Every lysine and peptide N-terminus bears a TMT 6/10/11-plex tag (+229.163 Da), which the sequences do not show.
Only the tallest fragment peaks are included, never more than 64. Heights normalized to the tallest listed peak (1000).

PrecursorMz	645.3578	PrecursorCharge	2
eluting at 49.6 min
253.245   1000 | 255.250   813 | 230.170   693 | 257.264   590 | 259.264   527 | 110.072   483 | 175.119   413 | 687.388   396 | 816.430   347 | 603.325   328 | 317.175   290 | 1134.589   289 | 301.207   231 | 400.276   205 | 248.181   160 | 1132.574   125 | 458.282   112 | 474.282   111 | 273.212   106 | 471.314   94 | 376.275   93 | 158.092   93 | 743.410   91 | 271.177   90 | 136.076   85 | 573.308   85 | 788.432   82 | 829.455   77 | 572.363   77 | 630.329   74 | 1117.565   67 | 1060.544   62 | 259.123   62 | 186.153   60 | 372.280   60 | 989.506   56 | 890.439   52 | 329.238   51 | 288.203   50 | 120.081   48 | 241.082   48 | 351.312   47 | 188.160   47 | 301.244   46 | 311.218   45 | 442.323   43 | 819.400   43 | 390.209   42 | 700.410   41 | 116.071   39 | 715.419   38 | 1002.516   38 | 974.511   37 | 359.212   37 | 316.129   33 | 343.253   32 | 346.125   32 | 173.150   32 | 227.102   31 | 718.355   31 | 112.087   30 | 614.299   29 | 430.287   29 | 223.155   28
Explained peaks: imm R-NH3 (112.087), y1-NH3+ (158.092), y1+ (175.119), tag ion (230.170), y2-NH3+ (271.177), a1+ (273.212), y2+ (288.203), b1+ (301.207), int TDE (346.125), a2+ (372.280), b2+ (400.276), b3+ (471.314), y3+ (474.282), b4+ (572.363), y4+ (603.325), b5+ (687.388), y5+ (718.355), a6+ (788.432), b6+ (816.430), y6+ (819.400), y7+ (890.439), a7+ (974.511), y8+ (989.506), b7+ (1002.516)
Best match: AVATDEWLR - 0.99
Formula: C55[13C]4H93N14[15N]O17; Calculated monoisotopic mass: 1288.6978 Da; Precursor mass error: +2.5 ppm; Share of listed intensity explained: 38%; Bonds covered: 8 of 8; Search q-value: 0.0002; Protein match: NADH:ubiquinone reductase (non-electrogenic) (KIW84_072824, A0A9D4ZVP5); Protein positions: 347-355; Protein's organism: Pisum sativum; Measured neutral mass: 1288.701 Da

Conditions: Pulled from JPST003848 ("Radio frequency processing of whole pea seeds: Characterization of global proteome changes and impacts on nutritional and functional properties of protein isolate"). Sample species: Lathyrus oleraceus subsp. oleraceus. Enzymatic digestion was performed using trypsin. Instrument: Q Exactive.